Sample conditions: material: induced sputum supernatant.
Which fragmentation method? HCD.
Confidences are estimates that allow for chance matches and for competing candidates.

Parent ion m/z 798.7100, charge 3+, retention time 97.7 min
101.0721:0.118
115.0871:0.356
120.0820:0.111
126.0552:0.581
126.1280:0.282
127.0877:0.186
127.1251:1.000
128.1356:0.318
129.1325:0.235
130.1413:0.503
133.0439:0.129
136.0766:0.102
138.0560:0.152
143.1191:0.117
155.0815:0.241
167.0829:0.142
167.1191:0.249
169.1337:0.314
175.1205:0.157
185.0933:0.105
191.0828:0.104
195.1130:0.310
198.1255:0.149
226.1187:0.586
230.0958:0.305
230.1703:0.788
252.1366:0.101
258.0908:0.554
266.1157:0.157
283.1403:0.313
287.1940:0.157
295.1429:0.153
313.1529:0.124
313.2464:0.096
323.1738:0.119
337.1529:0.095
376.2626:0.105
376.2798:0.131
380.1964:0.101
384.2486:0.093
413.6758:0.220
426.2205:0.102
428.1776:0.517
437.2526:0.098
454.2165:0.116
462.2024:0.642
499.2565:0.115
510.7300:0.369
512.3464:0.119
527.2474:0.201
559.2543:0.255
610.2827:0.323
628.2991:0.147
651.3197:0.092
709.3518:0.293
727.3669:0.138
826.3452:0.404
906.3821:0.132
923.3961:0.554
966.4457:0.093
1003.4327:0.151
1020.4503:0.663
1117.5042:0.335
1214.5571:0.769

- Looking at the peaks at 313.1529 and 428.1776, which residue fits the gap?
  The peaks are 115.0247 apart, matching aspartate (D) with residue mass 115.0269.

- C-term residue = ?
  Arginine (R)

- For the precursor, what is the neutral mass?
  2393.108 Da, from (m/z − 1.00728) × 3.

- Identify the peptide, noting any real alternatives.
  PSQDVTVPC[+57.0215]PVPPPPPC[+57.0215]C[+57.0215]HPR, high, 99%

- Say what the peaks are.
  m/z 175.1205: y1 +R
m/z 826.3452: y6
m/z 413.6758: y6²⁺
m/z 923.3961: y7 +P
m/z 462.2024: y7²⁺
m/z 1020.4503: y8 +P
m/z 510.7300: y8²⁺
m/z 1117.5042: y9 +P
m/z 559.2543: y9²⁺
m/z 1214.5571: y10 +P
m/z 185.0933: b2 +PS
m/z 313.1529: b3 +Q
m/z 428.1776: b4 +D
m/z 527.2474: b5 +V
m/z 628.2991: b6 +T
m/z 727.3669: b7 +V
m/z 1003.4327: y8-NH3
m/z 167.0829: b2-H2O
m/z 295.1429: b3-H2O
m/z 610.2827: b6-H2O
m/z 709.3518: b7-H2O
m/z 966.4457: b9-H2O
m/z 167.1191: int PP-CO
m/z 195.1130: int PP
m/z 230.0958: int PC[+57.0215]-CO
m/z 258.0908: int PC[+57.0215]
m/z 101.0721: imm(Q)
m/z 133.0439: imm(C(cam))